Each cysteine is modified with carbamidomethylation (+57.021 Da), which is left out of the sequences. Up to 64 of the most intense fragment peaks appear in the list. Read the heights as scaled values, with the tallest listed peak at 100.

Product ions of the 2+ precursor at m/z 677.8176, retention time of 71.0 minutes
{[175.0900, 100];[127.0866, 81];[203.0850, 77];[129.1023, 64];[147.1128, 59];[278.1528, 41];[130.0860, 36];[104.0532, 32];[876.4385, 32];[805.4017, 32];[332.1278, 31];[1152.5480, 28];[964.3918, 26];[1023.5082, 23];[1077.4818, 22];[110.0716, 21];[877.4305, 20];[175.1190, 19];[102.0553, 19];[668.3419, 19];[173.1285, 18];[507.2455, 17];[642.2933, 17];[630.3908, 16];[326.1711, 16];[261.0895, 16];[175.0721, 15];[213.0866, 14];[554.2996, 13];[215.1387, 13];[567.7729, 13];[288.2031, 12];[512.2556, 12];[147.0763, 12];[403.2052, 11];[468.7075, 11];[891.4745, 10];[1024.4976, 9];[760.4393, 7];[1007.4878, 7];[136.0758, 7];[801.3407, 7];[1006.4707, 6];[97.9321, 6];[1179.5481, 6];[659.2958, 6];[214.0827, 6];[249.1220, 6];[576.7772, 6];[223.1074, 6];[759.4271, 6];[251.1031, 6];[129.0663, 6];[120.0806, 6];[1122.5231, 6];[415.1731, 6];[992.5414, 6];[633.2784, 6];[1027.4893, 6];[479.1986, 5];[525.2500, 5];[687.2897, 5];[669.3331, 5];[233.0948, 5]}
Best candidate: AMEFAHNYLMK
Estimated confidence: high
PTMs: none
Monoisotopic mass: 1353.6210 Da
Precursor mass error: -0.2 ppm
Explained intensity: 68%
Cleavages seen: 10 of 10
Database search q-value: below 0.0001
Species: Nematostella vectensis
Neutral mass: 1353.621 Da
Assignments:
102.06	E immonium
104.05	M immonium
110.07	H immonium
120.08	F immonium
129.10	y1-H2O
130.09	y1-NH3
136.08	Y immonium
147.11	y1
175.09	a2
203.09	b2
233.09	internal-ME-CO
261.09	internal-ME
278.15	y2
332.13	b3
403.21	y6^2
415.17	internal-HNY
479.20	b4
512.26	y8^2
554.30	y4
567.77	y9-H2O^2
576.78	y9^2
642.29	y10^2
659.30	a6
668.34	y5
687.29	b6
801.34	b7
805.40	y6
876.44	y7
964.39	b8
1006.47	y8-NH3
1023.51	y8
1077.48	b9
1152.55	y9

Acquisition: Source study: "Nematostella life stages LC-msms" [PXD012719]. The sample derives from Nematostella vectensis. Peptides were produced with trypsin as the protease. Instrument and fragmentation method: Q Exactive, HCD.